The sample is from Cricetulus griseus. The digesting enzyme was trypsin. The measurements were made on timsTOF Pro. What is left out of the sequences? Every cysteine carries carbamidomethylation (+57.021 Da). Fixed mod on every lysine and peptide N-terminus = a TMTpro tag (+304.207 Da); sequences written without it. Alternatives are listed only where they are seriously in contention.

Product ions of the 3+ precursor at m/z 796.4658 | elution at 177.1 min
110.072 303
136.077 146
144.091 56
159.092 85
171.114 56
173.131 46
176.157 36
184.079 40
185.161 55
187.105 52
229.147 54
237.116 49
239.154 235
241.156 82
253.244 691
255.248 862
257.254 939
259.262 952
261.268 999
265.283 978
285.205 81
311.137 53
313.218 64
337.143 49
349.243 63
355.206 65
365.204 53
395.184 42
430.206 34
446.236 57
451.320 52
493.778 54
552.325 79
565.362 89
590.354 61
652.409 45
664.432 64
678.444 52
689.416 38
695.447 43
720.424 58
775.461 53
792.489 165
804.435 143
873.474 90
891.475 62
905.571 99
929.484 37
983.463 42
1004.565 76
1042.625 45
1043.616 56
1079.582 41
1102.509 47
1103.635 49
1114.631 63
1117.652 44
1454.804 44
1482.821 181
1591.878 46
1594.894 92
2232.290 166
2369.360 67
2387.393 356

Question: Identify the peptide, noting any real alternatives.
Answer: GLDVDSLVIEHIQVNK (secure, 99%)

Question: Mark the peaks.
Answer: 110.072 (immonium H), 451.320 (y1), 565.362 (y2), 590.354 (b3), 664.432 (y3), 689.416 (b4), 775.461 (y4-NH3), 792.489 (y4), 804.435 (b5), 873.474 (b6-H2O), 891.475 (b6), 905.571 (y5), 1004.565 (b7), 1042.625 (y6), 1103.635 (b8), 1482.821 (b11), 2387.393 (precursor)

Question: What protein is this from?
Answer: Large ribosomal subunit protein uL22 (I79_013093, G3HQJ1), residues 73 to 88; the same sequence is also encoded elsewhere (other genes: 6).